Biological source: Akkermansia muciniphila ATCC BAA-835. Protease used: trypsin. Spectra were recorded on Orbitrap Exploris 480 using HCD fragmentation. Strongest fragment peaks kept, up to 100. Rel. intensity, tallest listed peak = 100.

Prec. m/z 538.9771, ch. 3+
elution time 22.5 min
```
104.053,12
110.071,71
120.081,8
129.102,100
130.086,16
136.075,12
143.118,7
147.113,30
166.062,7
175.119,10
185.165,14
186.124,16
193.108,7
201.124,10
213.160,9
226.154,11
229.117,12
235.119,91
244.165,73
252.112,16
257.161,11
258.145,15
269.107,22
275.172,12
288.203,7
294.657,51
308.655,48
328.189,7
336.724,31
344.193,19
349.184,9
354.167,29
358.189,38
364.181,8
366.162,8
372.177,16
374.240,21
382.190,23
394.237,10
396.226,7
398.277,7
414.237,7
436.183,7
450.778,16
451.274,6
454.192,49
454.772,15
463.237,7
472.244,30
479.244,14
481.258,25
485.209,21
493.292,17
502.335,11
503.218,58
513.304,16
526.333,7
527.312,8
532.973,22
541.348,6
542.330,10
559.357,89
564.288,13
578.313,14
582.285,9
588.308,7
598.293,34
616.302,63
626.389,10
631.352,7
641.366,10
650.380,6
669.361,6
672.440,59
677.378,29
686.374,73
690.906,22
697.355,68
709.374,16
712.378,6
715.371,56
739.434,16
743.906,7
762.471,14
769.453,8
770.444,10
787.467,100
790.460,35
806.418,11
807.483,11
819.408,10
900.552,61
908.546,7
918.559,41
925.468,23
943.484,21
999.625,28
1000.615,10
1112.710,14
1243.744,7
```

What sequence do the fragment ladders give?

The precursor at m/z 538.9771, charge 3+, has a neutral mass of 1613.909 Da.

y series (read from the C-terminus; start 19.018, water plus a proton):
y1 147.113: +128.095 = K
y2 275.172: +128.059 = Q
y3 374.240: +99.068 = V
y4 502.335: +128.095 = K
y5 559.357: +57.022 = G
y6 672.440: +113.083 = L/I
y7 787.467: +115.027 = D
y8 900.552: +113.085 = L/I
y9 999.625: +99.073 = V
y10 1112.710: +113.085 = L/I
y11 1243.744: +131.034 = M
From the end of the y ladder to the whole peptide (MH+): 371.17 = an unassigned stretch

b ions in order from the N-terminus, measured from a proton (1.007):
b2 235.119: +234.112 = a gap, perhaps A + Y, or F + S, or H + P
b3 372.177: +137.058 = H
b4 503.218: +131.041 = M
b5 616.302: +113.084 = L/I
b6 715.371: +99.069 = V
b8 943.484: +228.113 = a gap, perhaps D + L/I, or E + V, or M + P

Combined: <234.112>HMLVLDLGKVQK. These steps give only the mass of each gap. L is written for L/I.

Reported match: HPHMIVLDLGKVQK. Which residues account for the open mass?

234.112 = HP (calculated 234.112)
Peptide mass: 1613.908 Da (calculated).

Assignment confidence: 99%
Matched peaks:
787.467	y7
129.102	y1-H2O
235.119	b2
559.357	y5
110.071	imm H
697.355	b6-H2O
616.302	b5
900.552	y8
672.440	y6
503.218	b4
715.371	b6
308.655	b5 2+
358.189	b6 2+
598.293	b5-H2O
336.724	y6 2+
147.113	y1
472.244	b8 2+
354.167	b3-H2O
999.625	y9
481.258	HMIV internal
925.468	b8-H2O
382.190	HMI internal
532.973	parent-H2O 3+
690.906	y12 2+
269.107	HM internal
943.484	b8
374.240	y3
485.209	b4-H2O
493.292	y13 3+
450.778	y8 2+
739.434	y13 2+
372.177	b3
130.086	y1-NH3
186.124	GK internal
252.112	b4 2+
258.145	y2-NH3
185.165	IV-CO internal
479.244	PHMI internal
578.313	PHMIV internal
1112.710	y10
275.172	y2
104.053	imm M
229.117	LD internal
502.335	y4
257.161	y2-H2O
394.237	y7 2+
542.330	y5-NH3
770.444	y7-NH3
201.124	LD-CO internal
213.160	IV internal
349.184	b6-H2O 2+
366.162	PHM internal
769.453	y7-H2O
328.189	VLD internal
463.237	b8-H2O 2+
588.308	a5
398.277	LGKV internal
414.237	DLGK internal
1243.744	y11